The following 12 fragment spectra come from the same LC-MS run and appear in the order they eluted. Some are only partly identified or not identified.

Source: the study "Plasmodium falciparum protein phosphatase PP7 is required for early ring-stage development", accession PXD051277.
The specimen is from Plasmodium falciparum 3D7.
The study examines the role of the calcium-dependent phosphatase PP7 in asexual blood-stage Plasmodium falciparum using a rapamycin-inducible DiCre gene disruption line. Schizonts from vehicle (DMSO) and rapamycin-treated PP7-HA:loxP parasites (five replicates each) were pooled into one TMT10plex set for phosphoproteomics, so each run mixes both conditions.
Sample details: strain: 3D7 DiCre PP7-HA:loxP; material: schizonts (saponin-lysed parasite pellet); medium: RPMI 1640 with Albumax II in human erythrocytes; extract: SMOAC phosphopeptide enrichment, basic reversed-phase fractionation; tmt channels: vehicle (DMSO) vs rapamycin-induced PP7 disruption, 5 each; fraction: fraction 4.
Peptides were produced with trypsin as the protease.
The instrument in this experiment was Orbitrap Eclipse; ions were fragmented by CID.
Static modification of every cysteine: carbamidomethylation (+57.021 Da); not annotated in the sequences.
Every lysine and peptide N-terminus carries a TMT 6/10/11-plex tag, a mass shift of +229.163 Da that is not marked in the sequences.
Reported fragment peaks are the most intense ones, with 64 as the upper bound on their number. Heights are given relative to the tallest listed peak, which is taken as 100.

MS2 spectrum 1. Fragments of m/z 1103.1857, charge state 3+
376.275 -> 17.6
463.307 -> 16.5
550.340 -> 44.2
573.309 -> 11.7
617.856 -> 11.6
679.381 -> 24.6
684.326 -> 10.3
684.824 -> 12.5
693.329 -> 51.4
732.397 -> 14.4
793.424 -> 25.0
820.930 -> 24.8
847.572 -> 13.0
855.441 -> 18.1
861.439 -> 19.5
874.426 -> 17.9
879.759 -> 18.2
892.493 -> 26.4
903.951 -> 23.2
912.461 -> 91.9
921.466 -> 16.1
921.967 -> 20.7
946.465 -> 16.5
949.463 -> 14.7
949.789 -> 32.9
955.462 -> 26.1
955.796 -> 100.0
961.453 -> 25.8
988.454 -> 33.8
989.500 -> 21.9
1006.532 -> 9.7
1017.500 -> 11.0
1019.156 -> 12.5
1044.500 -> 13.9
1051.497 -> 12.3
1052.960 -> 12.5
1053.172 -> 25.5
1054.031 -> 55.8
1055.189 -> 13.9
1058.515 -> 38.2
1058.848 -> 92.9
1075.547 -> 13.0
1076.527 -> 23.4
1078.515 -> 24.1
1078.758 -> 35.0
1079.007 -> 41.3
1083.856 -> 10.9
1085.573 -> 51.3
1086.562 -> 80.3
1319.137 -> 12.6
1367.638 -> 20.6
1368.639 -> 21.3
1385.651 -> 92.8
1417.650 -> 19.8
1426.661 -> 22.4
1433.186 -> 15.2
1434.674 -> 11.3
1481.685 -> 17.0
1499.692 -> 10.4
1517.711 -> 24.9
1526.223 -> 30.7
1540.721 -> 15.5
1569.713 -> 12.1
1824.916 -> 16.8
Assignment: DVERNTYYDNS(+79.97)YNEEEENKK via the M+1 peak
Reliability: probable
Other contenders: n/a
Backbone bonds with an ion: 8 of 19; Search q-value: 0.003; Residues whose order the peaks leave open: V2-E3, R4-D9, Y12-E14, N18-K19
Peak identities: y1 at 376.275, b3 at 573.309, y6++ at 617.856, b9-H2O++ at 684.326, b9-NH3++ at 684.824, b9++ at 693.329, y9++ at 820.930, y3 at 847.572, y10-H3PO4++ at 855.441, y11-H3PO4++ at 912.461, y11++ at 961.453, y13-H3PO4++ at 1051.497, b9-NH3 at 1368.639, b9 at 1385.651, y19++ at 1481.685, b10 at 1499.692

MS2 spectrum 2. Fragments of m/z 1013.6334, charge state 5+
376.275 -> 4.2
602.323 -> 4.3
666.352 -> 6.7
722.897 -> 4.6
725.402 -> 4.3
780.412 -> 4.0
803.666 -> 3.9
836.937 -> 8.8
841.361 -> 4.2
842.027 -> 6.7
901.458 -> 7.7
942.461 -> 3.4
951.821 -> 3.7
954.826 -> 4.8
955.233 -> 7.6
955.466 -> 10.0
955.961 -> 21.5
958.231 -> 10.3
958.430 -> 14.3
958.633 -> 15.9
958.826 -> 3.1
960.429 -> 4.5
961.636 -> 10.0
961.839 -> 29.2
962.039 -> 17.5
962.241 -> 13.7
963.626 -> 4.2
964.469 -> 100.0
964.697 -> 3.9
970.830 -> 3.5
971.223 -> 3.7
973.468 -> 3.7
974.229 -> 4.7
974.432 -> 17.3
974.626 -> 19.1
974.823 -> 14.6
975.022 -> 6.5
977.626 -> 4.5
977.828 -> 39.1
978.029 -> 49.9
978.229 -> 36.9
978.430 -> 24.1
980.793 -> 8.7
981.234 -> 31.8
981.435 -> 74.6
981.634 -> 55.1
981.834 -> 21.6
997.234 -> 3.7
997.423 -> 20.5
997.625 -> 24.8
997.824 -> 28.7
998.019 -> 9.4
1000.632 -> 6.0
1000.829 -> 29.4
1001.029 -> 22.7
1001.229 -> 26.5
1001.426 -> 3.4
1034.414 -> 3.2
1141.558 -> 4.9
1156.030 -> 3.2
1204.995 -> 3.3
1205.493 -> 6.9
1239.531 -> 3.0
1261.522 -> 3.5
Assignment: DSTENNM(+15.99)NTDEHNYYNNGNIS(+79.97)S(+79.97)NDLENNIQTNNRNNNK via the M+1 peak
Reliability: unlikely
Other contenders: DS(+79.97)TENNM(+15.99)NTDEHNYYNNGNISS(+79.97)NDLENNIQTNNRNNNK via the M+1 peak, unlikely; DS(+79.97)TENNM(+15.99)NTDEHNYYNNGNIS(+79.97)SNDLENNIQTNNRNNNK via the M+1 peak, unlikely; DST(+79.97)ENNM(+15.99)NTDEHNYYNNGNISS(+79.97)NDLENNIQTNNRNNNK via the M+1 peak, unlikely
Peak identities under the best match: y1 at 376.275, y8++ at 602.323, y9++ at 666.352, y10++ at 722.897, y12++ at 836.937, y13++ at 901.458, parent-CH4SO^5 at 1000.632, parent-CH4SO^5 iso1 at 1000.829, parent-CH4SO^5 iso2 at 1001.029, parent-CH4SO^5 iso3 at 1001.229, y17++ at 1156.030, y18++ at 1239.531

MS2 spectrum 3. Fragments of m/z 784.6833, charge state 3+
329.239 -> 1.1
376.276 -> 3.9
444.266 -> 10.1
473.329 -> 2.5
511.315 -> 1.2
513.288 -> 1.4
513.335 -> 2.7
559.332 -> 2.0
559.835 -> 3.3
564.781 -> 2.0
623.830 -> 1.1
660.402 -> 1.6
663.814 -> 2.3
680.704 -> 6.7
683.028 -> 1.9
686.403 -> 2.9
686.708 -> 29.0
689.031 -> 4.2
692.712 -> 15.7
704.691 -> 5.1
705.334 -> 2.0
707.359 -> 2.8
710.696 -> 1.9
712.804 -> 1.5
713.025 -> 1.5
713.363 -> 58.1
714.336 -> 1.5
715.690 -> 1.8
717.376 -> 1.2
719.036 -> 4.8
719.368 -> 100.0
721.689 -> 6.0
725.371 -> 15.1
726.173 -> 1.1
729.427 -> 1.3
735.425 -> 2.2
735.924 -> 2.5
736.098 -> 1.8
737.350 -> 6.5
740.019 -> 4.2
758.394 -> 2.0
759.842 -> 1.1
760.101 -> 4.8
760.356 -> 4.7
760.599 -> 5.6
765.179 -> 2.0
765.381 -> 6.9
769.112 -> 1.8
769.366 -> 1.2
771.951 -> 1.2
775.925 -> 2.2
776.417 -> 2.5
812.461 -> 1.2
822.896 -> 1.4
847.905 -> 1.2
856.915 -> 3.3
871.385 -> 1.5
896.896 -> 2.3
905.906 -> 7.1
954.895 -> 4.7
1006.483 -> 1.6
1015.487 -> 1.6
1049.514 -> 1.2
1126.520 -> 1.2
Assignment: VDS(+79.97)KCS(+79.97)ETS(+79.97)FHK
Reliability: likely
Other contenders: VDS(+79.97)KCSET(+79.97)S(+79.97)FHK, unlikely
Peak identities under the best match: b1 at 329.239, y1 at 376.276, b2 at 444.266, b3-H3PO4 at 513.288, y2 at 513.335, b5++ at 564.781, y3 at 660.402, b7-H3PO4++ at 663.814, b7++ at 712.804, b8-H3PO4++ at 714.336, y4-H3PO4 at 729.427, y9++ at 871.385, y10-H3PO4++ at 905.906, y10++ at 954.895, y7-H3PO4 at 1126.520

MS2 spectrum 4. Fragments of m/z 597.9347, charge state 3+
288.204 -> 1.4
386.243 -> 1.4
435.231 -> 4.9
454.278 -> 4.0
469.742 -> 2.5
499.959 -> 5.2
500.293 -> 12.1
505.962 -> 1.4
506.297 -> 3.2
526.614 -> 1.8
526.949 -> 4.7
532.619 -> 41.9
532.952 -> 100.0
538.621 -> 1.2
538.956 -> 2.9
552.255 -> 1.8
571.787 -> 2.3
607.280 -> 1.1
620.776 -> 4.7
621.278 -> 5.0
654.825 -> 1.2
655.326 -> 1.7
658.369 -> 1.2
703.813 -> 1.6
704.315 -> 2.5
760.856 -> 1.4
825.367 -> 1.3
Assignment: S(+79.97)KDS(+79.97)GFPS(+79.97)IR
Reliability: probable
Other contenders: n/a
Precursor mass error: +0.6 ppm; Backbone bonds with an ion: 3 of 9; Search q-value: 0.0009; Residues whose order the peaks leave open: S1-D3, S4-F6, P7-S8, I9-R10
Peak identities: y2 at 288.204, b3-H3PO4++ at 386.243, b3++ at 435.231, y4-H3PO4 at 454.278, b4-H3PO4++ at 469.742, y4 at 552.255, b6-H3PO4++ at 571.787, b6++ at 620.776, b6++ iso1 at 621.278, y6-H3PO4 at 658.369, b8-H3PO4++ at 703.813, b8-H3PO4++ iso1 at 704.315, y7-H3PO4 at 825.367

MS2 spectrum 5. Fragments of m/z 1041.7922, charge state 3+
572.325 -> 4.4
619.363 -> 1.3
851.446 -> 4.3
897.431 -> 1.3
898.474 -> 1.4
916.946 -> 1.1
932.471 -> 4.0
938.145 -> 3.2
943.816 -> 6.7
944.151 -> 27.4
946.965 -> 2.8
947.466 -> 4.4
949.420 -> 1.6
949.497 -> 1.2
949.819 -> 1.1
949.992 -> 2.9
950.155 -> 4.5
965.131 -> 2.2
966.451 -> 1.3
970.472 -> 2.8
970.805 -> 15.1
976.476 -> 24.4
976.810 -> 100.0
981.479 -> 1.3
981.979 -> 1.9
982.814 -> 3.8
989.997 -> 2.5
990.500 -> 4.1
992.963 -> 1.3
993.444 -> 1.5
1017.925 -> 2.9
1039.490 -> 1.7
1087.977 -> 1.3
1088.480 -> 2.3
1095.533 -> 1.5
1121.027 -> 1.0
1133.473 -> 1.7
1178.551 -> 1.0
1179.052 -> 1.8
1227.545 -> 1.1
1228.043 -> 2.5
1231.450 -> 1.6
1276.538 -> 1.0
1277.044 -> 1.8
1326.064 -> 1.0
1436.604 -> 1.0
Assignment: NLDNYT(+79.97)YNEKVS(+79.97)DYS(+79.97)NEK
Reliability: probable
Other contenders: n/a
Precursor mass error: +0.5 ppm; Backbone bonds with an ion: 6 of 17; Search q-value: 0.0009; Residues whose order the peaks leave open: N1-D3, N4-E9, S12-D13, Y14-S15, N16-K18
Peak identities: b3 at 572.325, y3 at 619.363, y5-H3PO4 at 851.446, b10++ at 897.431, y11-H3PO4++ at 916.946, b6-H3PO4 at 932.471, b11++ at 946.965, b11++ iso1 at 947.466, y5 at 949.420, b12-H3PO4++ at 981.479, b12-H3PO4++ iso1 at 981.979, b13++ at 1087.977, b13++ iso1 at 1088.480, b7-H3PO4 at 1095.533, y7-H3PO4 at 1133.473, y15-H3PO4++ at 1227.545, y15-H3PO4++ iso1 at 1228.043, y7 at 1231.450, y15++ at 1276.538, y15++ iso1 at 1277.044, b9 at 1436.604

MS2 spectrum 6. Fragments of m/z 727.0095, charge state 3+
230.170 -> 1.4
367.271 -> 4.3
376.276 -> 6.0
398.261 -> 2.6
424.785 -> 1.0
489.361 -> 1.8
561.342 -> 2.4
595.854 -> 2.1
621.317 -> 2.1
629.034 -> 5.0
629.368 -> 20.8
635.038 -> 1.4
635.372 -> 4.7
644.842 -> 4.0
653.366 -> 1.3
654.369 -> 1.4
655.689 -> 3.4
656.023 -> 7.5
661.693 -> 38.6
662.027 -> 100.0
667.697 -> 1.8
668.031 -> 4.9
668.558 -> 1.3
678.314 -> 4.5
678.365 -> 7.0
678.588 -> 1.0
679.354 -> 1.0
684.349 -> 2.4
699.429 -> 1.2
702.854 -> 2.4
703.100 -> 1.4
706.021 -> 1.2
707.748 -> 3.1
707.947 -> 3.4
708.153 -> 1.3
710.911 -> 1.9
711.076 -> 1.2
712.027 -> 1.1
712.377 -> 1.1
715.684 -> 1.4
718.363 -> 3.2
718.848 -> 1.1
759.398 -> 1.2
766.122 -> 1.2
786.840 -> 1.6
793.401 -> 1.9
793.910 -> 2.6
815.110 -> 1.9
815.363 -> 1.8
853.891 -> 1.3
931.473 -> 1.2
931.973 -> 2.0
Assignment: S(+79.97)VS(+79.97)IDS(+79.97)CIDKK
Reliability: likely
Other contenders: n/a
Peak identities: tag ion at 230.170, y2++ at 367.271, y1 at 376.276, b2-H3PO4 at 398.261, y3++ at 424.785, y5++ at 561.342, y6-H3PO4++ at 595.854, y6++ at 644.842, y7-H3PO4++ at 653.366, y9-H3PO4++ at 793.401

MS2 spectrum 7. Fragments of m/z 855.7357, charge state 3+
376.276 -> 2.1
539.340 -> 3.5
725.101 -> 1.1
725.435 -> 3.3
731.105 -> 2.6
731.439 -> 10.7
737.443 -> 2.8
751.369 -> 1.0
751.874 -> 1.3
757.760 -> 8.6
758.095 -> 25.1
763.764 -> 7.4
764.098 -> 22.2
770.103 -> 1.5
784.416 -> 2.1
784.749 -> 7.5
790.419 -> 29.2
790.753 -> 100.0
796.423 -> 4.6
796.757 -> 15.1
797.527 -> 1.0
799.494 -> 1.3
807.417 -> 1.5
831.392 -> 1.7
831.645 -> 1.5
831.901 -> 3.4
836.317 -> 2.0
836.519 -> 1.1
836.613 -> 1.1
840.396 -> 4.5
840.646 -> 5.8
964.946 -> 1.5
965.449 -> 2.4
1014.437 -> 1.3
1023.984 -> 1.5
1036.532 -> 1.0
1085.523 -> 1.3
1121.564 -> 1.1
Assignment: S(+79.97)GNIS(+79.97)RKAS(+79.97)S(+79.97)FIYK
Reliability: likely
Other contenders: n/a
Peak identities: y1 at 376.276, y2 at 539.340, b9-H3PO4++ at 751.369, b9-H3PO4++ iso1 at 751.874, y4 at 799.494, b12-H3PO4++ at 964.946, b12-H3PO4++ iso1 at 965.449

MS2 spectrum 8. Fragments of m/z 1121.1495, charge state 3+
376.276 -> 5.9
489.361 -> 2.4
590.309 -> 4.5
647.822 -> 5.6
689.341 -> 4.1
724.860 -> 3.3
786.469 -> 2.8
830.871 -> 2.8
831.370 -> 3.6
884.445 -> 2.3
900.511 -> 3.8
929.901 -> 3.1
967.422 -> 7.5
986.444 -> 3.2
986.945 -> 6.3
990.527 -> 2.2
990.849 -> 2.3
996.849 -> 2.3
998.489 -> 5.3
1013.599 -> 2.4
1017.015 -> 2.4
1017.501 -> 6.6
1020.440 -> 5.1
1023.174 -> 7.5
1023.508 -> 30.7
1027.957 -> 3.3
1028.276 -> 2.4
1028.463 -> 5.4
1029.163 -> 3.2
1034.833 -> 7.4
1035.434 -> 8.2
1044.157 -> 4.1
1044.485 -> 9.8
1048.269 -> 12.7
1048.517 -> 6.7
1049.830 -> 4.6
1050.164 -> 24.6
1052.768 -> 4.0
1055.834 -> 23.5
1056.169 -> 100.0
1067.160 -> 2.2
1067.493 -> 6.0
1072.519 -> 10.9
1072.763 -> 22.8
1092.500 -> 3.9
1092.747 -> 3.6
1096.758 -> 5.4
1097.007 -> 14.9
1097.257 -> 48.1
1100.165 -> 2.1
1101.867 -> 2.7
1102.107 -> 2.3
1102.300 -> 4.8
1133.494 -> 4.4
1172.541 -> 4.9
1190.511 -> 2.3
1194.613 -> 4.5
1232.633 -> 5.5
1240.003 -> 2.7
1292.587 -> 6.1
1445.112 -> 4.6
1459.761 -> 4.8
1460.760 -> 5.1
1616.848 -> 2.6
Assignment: KESM(+15.99)NDDT(+79.97)ANS(+79.97)EIT(+79.97)LNS(+79.97)NNIK
Reliability: probable
Other contenders: n/a
Precursor mass error: +0.7 ppm; Backbone bonds with an ion: 8 of 20; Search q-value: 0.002; Residues whose order the peaks leave open: K1-D6, T8-N10, S11-I13, T14-L15, S17-N19
Peak identities: y1 at 376.276, y2 at 489.361, b6++ at 590.309, b7++ at 647.822, b8-H3PO4++ at 689.341, b9-H3PO4++ at 724.860, b10++ at 830.871, b10++ iso1 at 831.370, y5 at 884.445, y6-H3PO4 at 900.511, b12-H3PO4++ at 929.901, b13-H3PO4++ at 986.444, b13-H3PO4++ iso1 at 986.945, y6 at 998.489, y7-H3PO4 at 1013.599, b13++ at 1035.434, b15-H3PO4++ at 1133.494, b16-H3PO4++ at 1190.511, y8-H3PO4 at 1194.613, y8 at 1292.587

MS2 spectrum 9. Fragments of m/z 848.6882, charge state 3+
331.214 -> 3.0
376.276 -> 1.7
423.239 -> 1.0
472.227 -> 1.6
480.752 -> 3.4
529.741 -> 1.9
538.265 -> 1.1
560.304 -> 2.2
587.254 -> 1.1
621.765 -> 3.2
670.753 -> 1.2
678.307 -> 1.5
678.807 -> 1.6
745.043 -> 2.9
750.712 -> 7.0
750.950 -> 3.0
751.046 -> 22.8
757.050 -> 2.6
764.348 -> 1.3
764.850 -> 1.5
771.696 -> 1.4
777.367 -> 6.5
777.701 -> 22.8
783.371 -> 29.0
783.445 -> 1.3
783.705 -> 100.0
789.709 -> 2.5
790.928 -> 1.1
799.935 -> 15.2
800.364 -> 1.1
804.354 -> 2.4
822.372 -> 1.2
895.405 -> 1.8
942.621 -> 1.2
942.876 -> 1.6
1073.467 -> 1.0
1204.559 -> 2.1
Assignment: NFS(+79.97)FNTALS(+79.97)DDS(+79.97)DERK
Reliability: probable
Other contenders: n/a
Precursor mass error: +0.1 ppm; Backbone bonds with an ion: 6 of 15; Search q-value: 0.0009; Residues whose order the peaks leave open: N1-L8, S12-D13, E14-R15
Peak identities: y3++ at 331.214, y1 at 376.276, y5-H3PO4++ at 423.239, y5++ at 472.227, y6-H3PO4++ at 480.752, y6++ at 529.741, y7-H3PO4++ at 538.265, b3-H3PO4 at 560.304, y7++ at 587.254, y8-H3PO4++ at 621.765, y8++ at 670.753, y9-H3PO4++ at 678.307, y9-H3PO4++ iso1 at 678.807, y11-H3PO4++ at 764.348, y11-H3PO4++ iso1 at 764.850, b7-H2O at 1073.467, b8 at 1204.559

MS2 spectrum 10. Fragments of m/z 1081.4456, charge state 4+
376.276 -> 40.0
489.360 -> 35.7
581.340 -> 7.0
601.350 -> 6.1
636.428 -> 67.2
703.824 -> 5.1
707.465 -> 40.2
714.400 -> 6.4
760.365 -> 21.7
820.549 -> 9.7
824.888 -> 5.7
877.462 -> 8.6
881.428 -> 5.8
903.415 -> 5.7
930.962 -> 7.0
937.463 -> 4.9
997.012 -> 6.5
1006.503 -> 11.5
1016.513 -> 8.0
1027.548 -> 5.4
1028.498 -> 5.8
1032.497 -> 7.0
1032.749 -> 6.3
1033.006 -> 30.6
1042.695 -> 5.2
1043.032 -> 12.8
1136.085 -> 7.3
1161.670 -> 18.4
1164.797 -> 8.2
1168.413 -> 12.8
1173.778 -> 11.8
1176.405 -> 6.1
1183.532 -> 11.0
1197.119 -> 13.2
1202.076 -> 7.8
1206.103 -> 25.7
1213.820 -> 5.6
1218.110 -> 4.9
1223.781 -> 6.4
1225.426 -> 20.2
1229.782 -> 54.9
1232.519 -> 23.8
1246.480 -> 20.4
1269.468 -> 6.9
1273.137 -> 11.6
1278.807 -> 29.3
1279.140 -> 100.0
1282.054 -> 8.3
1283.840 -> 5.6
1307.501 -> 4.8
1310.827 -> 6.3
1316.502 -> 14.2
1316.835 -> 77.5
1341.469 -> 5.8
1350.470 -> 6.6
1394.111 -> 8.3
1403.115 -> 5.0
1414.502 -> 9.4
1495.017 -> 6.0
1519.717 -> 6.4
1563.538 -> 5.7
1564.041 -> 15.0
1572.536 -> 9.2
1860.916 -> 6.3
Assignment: HFS(+79.97)SNSS(+79.97)EDSETFS(+79.97)HSDVSYQCSSPDELAFLK
Reliability: unlikely
Other contenders: HFS(+79.97)SNS(+79.97)SEDSETFS(+79.97)HSDVSYQCSSPDELAFLK, unlikely; HFS(+79.97)SNS(+79.97)S(+79.97)EDSETFSHSDVSYQCSSPDELAFLK, unlikely; HFSS(+79.97)NSS(+79.97)EDSETFS(+79.97)HSDVSYQCSSPDELAFLK, unlikely
Peak identities under the best match: y1 at 376.276, y2 at 489.360, y8++ at 581.340, y3 at 636.428, y4 at 707.465, y5 at 820.549, y14++ at 937.463, y8 at 1161.670, b27+++ at 1168.413, b28+++ at 1206.103, b18++ at 1225.426, b29+++ at 1229.782, b30+++ at 1278.807, b30+++ iso1 at 1279.140, b31+++ at 1316.502, b20-H2O++ at 1341.469, b20++ at 1350.470, b21++ at 1414.502, b24-H2O++ at 1572.536

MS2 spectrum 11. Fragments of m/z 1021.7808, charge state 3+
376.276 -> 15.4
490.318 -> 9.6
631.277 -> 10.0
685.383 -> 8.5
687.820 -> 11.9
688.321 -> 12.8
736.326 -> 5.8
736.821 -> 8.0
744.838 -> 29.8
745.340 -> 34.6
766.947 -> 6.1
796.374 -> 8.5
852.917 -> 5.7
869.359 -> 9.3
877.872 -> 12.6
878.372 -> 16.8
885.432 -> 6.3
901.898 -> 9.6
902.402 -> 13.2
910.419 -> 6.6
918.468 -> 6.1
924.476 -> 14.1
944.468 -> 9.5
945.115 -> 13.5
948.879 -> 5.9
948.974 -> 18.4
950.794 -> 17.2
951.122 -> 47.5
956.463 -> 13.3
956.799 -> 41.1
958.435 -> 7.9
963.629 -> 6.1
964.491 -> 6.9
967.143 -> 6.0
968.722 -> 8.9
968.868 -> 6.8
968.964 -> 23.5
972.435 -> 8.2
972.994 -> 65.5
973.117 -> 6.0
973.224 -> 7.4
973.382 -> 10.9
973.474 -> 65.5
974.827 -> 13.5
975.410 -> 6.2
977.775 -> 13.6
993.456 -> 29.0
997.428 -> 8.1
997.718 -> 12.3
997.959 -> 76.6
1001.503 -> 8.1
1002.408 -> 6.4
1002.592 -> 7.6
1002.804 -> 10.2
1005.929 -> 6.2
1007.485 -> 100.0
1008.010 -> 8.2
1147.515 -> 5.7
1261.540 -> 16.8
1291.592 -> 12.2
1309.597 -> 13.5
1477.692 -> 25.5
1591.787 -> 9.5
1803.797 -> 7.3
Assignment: NNNIQS(+79.97)DTLS(+79.97)VNINNS(+79.97)NDFNK
Reliability: possible
Other contenders: NNNIQS(+79.97)DT(+79.97)LSVNINNS(+79.97)NDFNK, unlikely; NNNIQSDT(+79.97)LS(+79.97)VNINNS(+79.97)NDFNK, unlikely
Peak identities under the best match: y1 at 376.276, y2 at 490.318, y8++ at 631.277, b4 at 685.383, y9++ at 687.820, y9++ iso1 at 688.321, y10-NH3++ at 736.326, y10-NH3++ iso1 at 736.821, y10++ at 744.838, y10++ iso1 at 745.340, y12-NH3++ at 869.359, y12++ at 877.872, y12++ iso1 at 878.372, y13-H3PO4++ at 885.432, y15-H3PO4++ at 993.456, y8 at 1261.540, b9-H2O at 1291.592, b9 at 1309.597, b11-H3PO4 at 1477.692

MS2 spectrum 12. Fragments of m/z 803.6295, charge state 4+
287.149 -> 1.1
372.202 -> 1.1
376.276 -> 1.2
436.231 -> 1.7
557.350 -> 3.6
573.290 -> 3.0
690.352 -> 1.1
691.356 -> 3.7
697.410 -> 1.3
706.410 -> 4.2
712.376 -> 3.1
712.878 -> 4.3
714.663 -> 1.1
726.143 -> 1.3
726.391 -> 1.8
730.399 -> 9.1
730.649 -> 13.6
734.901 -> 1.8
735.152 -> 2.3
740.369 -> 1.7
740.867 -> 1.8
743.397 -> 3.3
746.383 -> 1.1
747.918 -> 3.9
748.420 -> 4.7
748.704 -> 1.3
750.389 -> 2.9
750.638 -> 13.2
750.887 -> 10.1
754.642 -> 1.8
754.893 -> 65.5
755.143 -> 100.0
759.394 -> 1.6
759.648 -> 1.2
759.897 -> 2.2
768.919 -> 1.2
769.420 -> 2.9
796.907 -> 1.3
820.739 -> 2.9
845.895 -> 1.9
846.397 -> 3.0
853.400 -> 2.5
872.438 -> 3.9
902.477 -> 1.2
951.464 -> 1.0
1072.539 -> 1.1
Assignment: VLDAS(+79.97)YIS(+79.97)RNS(+79.97)IPINNLEGLHFNR
Reliability: possible
Other contenders: VLDAS(+79.97)Y(+79.97)ISRNS(+79.97)IPINNLEGLHFNR, unlikely; VLDAS(+79.97)Y(+79.97)IS(+79.97)RNSIPINNLEGLHFNR, unlikely; VLDASY(+79.97)IS(+79.97)RNS(+79.97)IPINNLEGLHFNR, unlikely
Peak identities under the best match: y4++ at 287.149, y6++ at 372.202, y3 at 436.231, b3 at 557.350, y4 at 573.290, b5-H3PO4 at 697.410, y12++ at 712.376, y12++ iso1 at 712.878, y6 at 743.397, y13++ at 768.919, b12-H3PO4++ at 845.895, b12-H3PO4++ iso1 at 846.397, y7 at 872.438